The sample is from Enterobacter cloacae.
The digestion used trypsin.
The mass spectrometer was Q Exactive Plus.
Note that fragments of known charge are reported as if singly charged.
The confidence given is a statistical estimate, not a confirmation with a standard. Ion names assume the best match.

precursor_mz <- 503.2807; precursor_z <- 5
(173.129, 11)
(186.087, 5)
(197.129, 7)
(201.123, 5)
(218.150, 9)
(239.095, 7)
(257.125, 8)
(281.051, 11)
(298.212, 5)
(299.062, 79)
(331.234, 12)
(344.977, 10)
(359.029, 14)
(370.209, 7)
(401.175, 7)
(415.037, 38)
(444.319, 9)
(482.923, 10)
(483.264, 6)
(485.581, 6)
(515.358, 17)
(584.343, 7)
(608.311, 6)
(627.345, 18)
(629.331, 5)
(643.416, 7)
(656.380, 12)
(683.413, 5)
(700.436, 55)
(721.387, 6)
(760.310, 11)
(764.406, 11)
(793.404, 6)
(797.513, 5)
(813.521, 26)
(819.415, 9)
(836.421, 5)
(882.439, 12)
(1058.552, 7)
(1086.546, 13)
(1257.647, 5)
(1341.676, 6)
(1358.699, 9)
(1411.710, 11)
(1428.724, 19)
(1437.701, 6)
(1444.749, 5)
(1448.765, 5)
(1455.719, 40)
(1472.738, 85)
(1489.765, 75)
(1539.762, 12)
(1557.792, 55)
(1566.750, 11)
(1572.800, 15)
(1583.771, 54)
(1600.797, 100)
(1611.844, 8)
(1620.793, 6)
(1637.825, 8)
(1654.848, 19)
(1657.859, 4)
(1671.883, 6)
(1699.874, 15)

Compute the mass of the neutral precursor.
Result 2511.367 Da; calc: (m/z − 1.00728) × 5.

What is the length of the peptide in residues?
The peptide has 23 residues.

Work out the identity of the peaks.
218.150: y_2 +AK
331.234: y_3 +L
444.319: y_4 +L
515.358: y_5 +A
643.416: y_6 +Q
700.436: y_7 +G
813.521: y_8 +L
401.175: b_3 +RED
627.345: b_5 +LL
764.406: b_6 +H
1086.546: b_10
1257.647: b_11 +K[Carbamyl]
629.331: b_11(2+)
1358.699: b_12 +T
1472.738: b_13 +N
1600.797: b_14 +Q
1699.874: b_15 +V
201.123: y_2-NH3
683.413: y_7-NH3
1341.676: b_12-NH3
1455.719: b_13-NH3
1583.771: b_14-NH3
1058.552: a_10
1444.749: a_13
1572.800: a_14
186.087: int. GQ
257.125: int. GQA
298.212: int. ALL
370.209: int. LGQA

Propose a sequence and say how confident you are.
{"REDLLHGGAHK[Carbamyl]TNQVLGQALLAK": "90%"}

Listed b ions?
b3, b5, b6, b10, b11, b12, b13, b14 and b15.

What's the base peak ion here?
Ion b_14 is the peak at m/z 1600.797: the first 14 residues (REDLLHGGAHKTNQ), charge 1+.